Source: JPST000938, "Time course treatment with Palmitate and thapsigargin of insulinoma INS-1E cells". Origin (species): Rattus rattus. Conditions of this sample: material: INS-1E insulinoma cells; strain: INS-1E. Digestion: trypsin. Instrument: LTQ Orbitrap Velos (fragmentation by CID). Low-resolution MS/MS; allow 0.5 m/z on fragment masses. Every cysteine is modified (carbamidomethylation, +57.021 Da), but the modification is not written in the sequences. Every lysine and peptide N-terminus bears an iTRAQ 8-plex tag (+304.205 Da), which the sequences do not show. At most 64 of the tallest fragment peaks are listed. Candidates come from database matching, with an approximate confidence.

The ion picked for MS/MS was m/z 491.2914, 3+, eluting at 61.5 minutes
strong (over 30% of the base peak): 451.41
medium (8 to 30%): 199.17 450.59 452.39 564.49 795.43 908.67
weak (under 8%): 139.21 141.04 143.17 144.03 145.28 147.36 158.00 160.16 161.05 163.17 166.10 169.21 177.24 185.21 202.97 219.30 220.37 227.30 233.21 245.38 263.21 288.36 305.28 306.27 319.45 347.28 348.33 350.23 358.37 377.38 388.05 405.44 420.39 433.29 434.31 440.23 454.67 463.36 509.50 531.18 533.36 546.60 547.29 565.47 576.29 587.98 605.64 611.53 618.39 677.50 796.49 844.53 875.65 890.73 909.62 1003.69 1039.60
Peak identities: 451.41 y1 +K, 795.43 y4 +TEN, 908.67 y5 +L, 463.36 b2 +TG, 564.49 b3 +T, 1003.69 b7-H2O, 452.39 y1 13C, 796.49 y4 13C, 909.62 y5 13C
Best match: TGTLTENK (90%)
Modified residues: only the fixed ones
Formula: C49[13C]14H110N16[15N]2O21
Precursor mass error: +1.4 ppm
Precursor neutral mass: 1470.852 Da